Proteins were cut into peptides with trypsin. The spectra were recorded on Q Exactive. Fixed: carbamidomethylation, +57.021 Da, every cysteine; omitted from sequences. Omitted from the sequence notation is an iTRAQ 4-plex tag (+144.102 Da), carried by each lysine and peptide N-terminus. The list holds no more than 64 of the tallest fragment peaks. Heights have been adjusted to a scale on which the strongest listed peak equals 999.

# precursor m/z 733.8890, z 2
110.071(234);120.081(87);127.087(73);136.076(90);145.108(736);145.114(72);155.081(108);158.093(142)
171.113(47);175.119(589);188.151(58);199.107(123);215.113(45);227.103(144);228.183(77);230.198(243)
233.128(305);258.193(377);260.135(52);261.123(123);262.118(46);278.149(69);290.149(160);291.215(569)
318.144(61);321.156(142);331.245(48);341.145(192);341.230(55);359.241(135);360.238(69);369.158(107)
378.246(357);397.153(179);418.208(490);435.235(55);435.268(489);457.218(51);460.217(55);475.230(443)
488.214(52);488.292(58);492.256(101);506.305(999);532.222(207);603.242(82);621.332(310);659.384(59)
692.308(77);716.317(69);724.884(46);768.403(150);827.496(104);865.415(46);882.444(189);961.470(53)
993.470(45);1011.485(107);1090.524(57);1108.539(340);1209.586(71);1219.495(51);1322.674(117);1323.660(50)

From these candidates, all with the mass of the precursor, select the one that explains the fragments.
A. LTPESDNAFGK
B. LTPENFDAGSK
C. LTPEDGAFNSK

LTPENFDAGSK, labeled B.

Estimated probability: 0.99
Ion assignments:
* 120.081 = Imm-F
* 145.108 = cleaved tag
* 171.113 = internal TP-CO
* 199.107 = internal TP
* 227.103 = internal PE
* 230.198 = a_1
* 258.193 = b_1
* 262.118 = internal NF
* 291.215 = y_1
* 331.245 = a_2
* 341.145 = internal PEN
* 341.230 = b_2-H2O
* 359.241 = b_2
* 360.238 = y_2-H2O
* 378.246 = y_2
* 435.268 = y_3
* 488.214 = internal PENF
* 488.292 = y_4-H2O
* 506.305 = y_4
* 603.242 = internal PENFD
* 621.332 = y_5
* 724.884 = precursor-H2O 2+
* 768.403 = y_6
* 865.415 = y_7-NH3
* 882.444 = y_7
* 961.470 = b_7
* 993.470 = y_8-H2O
* 1011.485 = y_8
* 1090.524 = y_9-H2O
* 1108.539 = y_9
* 1209.586 = y_10